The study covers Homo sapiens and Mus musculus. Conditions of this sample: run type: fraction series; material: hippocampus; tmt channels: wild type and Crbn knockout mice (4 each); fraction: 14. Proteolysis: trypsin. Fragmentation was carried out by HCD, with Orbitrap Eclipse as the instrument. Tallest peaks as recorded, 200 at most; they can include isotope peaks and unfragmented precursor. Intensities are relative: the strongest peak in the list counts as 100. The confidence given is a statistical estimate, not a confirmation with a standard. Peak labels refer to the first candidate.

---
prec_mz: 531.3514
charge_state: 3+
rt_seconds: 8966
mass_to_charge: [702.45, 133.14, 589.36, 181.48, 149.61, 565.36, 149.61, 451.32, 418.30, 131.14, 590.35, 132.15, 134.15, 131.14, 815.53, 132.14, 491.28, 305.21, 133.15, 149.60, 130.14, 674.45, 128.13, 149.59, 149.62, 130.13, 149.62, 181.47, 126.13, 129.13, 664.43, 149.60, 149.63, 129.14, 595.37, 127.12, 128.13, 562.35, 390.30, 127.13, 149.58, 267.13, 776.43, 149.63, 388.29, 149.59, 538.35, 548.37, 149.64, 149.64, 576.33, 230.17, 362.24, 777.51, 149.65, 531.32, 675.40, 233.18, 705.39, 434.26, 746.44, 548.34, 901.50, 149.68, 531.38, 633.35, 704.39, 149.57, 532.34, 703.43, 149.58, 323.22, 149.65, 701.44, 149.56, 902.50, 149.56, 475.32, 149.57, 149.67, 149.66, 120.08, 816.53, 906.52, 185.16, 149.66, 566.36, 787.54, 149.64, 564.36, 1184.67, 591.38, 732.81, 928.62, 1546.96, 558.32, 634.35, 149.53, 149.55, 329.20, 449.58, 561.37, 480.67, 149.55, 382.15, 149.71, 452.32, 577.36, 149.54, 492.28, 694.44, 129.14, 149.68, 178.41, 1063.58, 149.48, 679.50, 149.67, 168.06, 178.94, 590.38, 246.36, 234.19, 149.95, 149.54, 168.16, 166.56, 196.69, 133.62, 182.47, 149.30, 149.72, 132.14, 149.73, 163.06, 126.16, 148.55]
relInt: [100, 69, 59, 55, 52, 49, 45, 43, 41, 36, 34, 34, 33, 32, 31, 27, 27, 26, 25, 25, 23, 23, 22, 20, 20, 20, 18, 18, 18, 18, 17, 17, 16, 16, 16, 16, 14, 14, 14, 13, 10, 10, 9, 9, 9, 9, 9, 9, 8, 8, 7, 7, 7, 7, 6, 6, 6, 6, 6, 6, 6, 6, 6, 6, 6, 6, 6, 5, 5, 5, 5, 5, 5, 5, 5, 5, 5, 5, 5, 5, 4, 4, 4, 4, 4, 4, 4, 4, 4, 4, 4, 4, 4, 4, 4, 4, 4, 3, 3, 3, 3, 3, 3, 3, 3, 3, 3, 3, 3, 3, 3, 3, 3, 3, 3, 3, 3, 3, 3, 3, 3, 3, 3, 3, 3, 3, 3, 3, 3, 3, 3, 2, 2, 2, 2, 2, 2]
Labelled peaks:
reporter ion	126.13
reporter ion	127.12
reporter ion	127.13
reporter ion	128.13
reporter ion	128.13
reporter ion	129.13
reporter ion	129.14
reporter ion	129.14
reporter ion	130.13
reporter ion	130.14
reporter ion	131.14
reporter ion	131.14
reporter ion	132.14
reporter ion	132.14
reporter ion	132.15
reporter ion	133.14
reporter ion	133.15
reporter ion	134.15
whole tag	305.21
b1	362.24
y1	451.32
y1 isotope	452.32
b2	475.32
y2-NH3	548.34
a4	561.37
y2	565.36
y2 isotope	566.36
b4	589.36
y3	664.43
a5	674.45
b5	702.45
y4	777.51
a6	787.54
b6	815.53
b6 isotope	816.53
b7	928.62
Shortlist:
  [TMTpro]-GLGGLILVNK[TMTpro] (99%)
Error: +0.4 ppm
Source protein: Isoaspartyl peptidase/L-asparaginase (Asrgl1, Q8C0M9)
Protein positions: 278-287
Precursor neutral mass: 1591.032 Da
Order not fixed by the main ion series: none